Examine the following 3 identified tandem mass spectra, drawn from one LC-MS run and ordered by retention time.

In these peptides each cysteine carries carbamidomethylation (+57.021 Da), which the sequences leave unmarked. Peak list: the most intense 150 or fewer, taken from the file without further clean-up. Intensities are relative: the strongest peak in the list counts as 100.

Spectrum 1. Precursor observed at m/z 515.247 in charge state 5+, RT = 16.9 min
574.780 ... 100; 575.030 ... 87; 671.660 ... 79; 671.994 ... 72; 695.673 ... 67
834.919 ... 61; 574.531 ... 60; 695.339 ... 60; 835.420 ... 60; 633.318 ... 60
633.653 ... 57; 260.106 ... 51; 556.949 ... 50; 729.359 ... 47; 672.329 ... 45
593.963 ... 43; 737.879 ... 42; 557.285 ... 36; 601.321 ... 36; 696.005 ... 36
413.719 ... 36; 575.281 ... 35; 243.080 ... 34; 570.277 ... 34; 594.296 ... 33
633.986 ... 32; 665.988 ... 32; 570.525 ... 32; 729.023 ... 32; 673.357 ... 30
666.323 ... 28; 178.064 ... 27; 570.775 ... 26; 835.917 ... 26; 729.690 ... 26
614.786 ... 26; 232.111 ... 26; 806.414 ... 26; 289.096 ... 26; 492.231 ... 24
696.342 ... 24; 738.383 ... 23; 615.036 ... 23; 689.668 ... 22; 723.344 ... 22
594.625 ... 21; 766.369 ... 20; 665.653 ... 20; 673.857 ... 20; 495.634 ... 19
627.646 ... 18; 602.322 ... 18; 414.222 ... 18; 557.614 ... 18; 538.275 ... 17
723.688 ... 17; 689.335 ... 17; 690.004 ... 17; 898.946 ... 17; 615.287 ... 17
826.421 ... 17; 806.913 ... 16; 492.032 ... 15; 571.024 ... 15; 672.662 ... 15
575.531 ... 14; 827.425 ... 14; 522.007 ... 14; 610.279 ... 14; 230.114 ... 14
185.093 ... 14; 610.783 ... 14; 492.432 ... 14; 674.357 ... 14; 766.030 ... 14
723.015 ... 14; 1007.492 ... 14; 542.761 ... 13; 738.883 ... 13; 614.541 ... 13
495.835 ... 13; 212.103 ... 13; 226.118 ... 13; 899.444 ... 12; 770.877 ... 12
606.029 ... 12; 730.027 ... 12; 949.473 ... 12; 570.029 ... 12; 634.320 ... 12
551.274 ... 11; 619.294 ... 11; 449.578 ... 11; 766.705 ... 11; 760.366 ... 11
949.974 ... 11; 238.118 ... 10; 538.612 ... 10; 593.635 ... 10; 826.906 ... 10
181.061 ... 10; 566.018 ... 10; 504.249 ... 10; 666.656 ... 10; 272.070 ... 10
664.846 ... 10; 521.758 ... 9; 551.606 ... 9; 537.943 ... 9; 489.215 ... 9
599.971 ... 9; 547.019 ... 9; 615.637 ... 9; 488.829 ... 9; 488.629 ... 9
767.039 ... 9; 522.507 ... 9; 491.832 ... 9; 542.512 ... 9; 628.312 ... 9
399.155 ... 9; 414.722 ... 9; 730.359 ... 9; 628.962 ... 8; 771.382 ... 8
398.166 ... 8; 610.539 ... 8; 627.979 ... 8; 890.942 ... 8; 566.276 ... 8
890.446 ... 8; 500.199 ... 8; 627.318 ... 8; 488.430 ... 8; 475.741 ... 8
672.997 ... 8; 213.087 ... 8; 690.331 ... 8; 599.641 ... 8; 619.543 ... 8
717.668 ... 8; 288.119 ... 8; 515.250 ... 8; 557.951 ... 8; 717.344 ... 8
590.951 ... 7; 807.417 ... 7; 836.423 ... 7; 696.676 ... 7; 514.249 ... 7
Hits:
  VCQTADTQGHEHQTTRRSFNAK 0.90
Molecular formula: C104H166N38O37S
Explained intensity: 44%
Cleavages seen: 10 of 21
Precursor neutral mass: 2571.199 Da
Marked peaks: 232.111 a2; 260.106 b2; 288.119 TAD internal; 489.215 b4; 515.250 precursor^5; 537.943 y13^3; 538.275 y13^3+i; 538.612 y13^3+2i; 556.949 y14^3; 557.285 y14^3+i; 557.614 y14^3+2i; 557.951 y14^3+3i; 599.641 y15^3; 599.971 y15^3+i; 633.318 y16^3; 633.653 y16^3+i; 633.986 y16^3+2i; 634.320 y16^3+3i; 664.846 y11-NH3^2; 671.660 y17^3; 671.994 y17^3+i; 672.329 y17^3+2i; 672.662 y17^3+3i; 673.357 y11^2; 673.857 y11^2+i; 674.357 y11^2+2i; 695.339 y18^3; 695.673 y18^3+i; 696.005 y18^3+2i; 696.342 y18^3+3i; 729.023 y19^3; 729.359 y19^3+i; 729.690 y19^3+2i; 730.027 y19^3+3i; 737.879 y12^2; 738.383 y12^2+i; 738.883 y12^2+2i; 806.414 y13^2; 806.913 y13^2+i; 807.417 y13^2+2i; 834.919 y14^2; 835.420 y14^2+i; 835.917 y14^2+2i; 836.423 y14^2+3i; 898.946 y15^2; 899.444 y15^2+i; 949.473 y16^2; 949.974 y16^2+i

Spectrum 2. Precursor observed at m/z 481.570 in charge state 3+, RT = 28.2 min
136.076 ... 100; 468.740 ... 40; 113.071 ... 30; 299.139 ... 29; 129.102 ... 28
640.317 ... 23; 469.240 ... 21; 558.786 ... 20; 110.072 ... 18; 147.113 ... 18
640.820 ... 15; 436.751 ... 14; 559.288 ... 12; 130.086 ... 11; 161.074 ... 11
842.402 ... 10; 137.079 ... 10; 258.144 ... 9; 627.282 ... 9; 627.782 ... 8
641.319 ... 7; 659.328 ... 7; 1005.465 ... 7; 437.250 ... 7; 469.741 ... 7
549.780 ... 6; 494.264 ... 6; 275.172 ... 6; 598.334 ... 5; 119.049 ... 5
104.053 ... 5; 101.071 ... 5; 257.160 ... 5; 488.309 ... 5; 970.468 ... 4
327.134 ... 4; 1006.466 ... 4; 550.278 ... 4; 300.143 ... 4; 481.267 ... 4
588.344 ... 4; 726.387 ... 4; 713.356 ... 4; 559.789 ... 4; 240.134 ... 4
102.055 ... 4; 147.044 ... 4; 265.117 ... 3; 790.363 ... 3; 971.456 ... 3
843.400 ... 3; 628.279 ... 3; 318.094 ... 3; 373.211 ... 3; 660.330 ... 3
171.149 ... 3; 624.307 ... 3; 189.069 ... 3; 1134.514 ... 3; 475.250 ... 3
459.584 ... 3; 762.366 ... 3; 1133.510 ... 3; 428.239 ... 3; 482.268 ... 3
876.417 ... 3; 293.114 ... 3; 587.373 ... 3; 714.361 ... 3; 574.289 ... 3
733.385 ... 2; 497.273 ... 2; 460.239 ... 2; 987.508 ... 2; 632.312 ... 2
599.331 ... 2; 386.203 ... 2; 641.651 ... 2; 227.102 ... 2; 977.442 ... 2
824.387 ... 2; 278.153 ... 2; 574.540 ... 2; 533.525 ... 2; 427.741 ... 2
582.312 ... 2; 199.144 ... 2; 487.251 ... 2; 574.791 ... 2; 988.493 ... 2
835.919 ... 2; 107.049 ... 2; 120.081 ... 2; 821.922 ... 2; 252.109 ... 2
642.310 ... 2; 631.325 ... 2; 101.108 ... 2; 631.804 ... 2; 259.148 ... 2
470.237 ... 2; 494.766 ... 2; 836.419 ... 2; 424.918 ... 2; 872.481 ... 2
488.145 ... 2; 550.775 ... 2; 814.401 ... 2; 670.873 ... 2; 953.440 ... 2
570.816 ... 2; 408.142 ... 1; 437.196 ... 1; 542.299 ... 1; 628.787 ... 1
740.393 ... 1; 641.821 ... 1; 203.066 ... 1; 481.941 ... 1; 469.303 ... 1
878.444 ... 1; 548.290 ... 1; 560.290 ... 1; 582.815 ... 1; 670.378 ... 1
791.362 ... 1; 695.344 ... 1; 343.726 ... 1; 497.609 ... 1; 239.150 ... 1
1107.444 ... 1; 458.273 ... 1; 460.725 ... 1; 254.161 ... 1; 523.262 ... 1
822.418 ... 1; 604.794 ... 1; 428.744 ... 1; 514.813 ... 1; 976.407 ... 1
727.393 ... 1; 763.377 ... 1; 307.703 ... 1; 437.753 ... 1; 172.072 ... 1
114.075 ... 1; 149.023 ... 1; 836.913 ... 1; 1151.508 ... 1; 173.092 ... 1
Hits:
  YYEDQRLAEQK 0.99
Molecular formula: C63H95N17O22
Explained intensity: 51%
Cleavages seen: 7 of 10
Precursor neutral mass: 1441.688 Da
Marked peaks: 101.071 imm Q; 101.108 imm K; 102.055 imm E; 129.102 y1-H2O; 130.086 y1-NH3; 136.076 imm Y; 137.079 imm Y+i; 147.113 y1; 257.160 y2-H2O; 258.144 y2-NH3; 259.148 y2-NH3+i; 265.117 YE-CO internal; 275.172 y2; 293.114 YE internal; 299.139 a2; 300.143 a2+i; 327.134 b2; 386.203 y3-H2O; 408.142 YED internal; 427.741 y7-H2O^2; 428.239 y7-NH3^2; 428.744 y7-NH3^2+i; 436.751 y7^2; 437.250 y7^2+i; 437.753 y7^2+2i; 475.250 y4; 494.264 y8^2; 494.766 y8^2+i; 549.780 y9-H2O^2; 550.278 y9-H2O^2+i; 550.775 y9-H2O^2+2i; 558.786 y9^2; 559.288 y9^2+i; 559.789 y9^2+2i; 560.290 y9^2+3i; 631.804 y10-NH3^2; 640.317 y10^2; 640.820 y10^2+i; 641.319 y10^2+2i; 641.821 y10^2+3i; 1151.508 b9-NH3

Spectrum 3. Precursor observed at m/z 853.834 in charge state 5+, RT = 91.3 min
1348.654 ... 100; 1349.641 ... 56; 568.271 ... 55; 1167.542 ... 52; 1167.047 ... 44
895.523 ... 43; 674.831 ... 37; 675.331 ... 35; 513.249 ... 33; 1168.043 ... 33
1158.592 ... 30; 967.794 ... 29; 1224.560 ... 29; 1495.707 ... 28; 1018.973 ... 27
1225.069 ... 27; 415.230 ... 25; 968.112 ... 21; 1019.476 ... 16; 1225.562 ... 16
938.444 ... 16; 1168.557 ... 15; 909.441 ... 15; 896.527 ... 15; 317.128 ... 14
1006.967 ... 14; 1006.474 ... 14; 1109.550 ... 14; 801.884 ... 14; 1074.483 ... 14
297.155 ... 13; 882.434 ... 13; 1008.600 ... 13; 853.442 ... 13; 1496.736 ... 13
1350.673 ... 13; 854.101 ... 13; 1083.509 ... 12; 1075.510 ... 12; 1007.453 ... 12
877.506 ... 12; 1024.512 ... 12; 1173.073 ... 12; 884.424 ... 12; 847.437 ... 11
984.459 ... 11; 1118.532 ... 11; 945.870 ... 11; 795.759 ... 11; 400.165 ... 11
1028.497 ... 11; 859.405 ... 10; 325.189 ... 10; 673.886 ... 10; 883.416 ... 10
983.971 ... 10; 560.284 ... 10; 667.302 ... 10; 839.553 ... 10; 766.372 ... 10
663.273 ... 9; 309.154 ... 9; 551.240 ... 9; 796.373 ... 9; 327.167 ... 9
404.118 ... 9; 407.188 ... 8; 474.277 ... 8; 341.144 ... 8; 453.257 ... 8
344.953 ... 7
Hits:
  QILLGIQELLNEPNIQDPAQAEAYTIYCQNRVEYEK isolated at M+1 0.85
  anything else 0.15
Molecular formula: C188H295N49O62S
Explained intensity: 37%
Cleavages seen: 9 of 35
Precursor neutral mass: 4264.134 Da (M+1 peak)
Marked peaks: 297.155 PAQ internal; 325.189 PNI internal; 341.144 NEP internal; 551.240 y4-NH3; 568.271 PNIQD internal; 801.884 y12^2; 859.405 y21^3; 877.506 b8-H2O; 883.416 y13^2; 895.523 b8; 896.527 b8+i; 1008.600 b9; 1018.973 y16^2; 1019.476 y16^2+i; 1074.483 y17-NH3^2; 1118.532 y18^2; 1167.047 y19^2; 1167.542 y19^2+i; 1168.043 y19^2+2i; 1224.560 y20^2; 1225.069 y20^2+i; 1225.562 y20^2+2i

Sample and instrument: Organism(s): Homo sapiens. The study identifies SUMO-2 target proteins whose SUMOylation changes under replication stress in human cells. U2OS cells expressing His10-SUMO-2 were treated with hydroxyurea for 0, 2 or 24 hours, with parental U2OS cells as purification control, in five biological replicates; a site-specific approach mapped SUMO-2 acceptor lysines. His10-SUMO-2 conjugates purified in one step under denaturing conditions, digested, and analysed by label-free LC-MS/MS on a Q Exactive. Sample details: strain: U2OS; treatment: hydroxyurea; time: 2 h; extract: His10-SUMO-2 conjugate purification (denaturing). Proteolysis was carried out with trypsin. Fragmentation was carried out by HCD.